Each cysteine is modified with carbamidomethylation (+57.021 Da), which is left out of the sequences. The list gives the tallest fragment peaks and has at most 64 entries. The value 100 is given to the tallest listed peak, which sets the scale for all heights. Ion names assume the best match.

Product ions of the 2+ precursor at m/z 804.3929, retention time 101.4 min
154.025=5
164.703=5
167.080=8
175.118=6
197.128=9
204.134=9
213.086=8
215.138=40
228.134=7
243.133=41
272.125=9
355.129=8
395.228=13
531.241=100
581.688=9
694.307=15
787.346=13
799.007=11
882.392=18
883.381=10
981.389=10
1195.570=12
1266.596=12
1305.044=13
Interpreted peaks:
ion	m/z
y2	204.134
y5	531.241
y6	694.307
y8	882.392
y11	1195.570
y12	1266.596
b2	243.133
b4-H2O	395.228
a2	215.138
int. PD	213.086
int. AAE	272.125
Candidate sequences:
1. ELVAAEITSYPDDGK, probability 99%
Modified residues: none; Elemental formula: C70H110N16O27; Monoisotopic mass: 1606.7726 Da; Error: -0.9 ppm; Explained intensity: 71%; Cleavages seen: 7 of 14; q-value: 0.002; From protein: Ribonuclease R (rnr, A0A1Z3NC29); Species: Bdellovibrio bacteriovorus; Neutral mass: 1606.771 Da; Stretches of unproven order: E1-L2, A5-I7, T8-S9, P11-D13, G14-K15

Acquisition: Recorded for this sample: organism: Bdellovibrio bacteriovorus; material: cells; extract: whole cell extract; method: Q Exactive, HCD, 120 min gradient. The proteins underwent trypsin digestion. Ion dissociation was performed by HCD.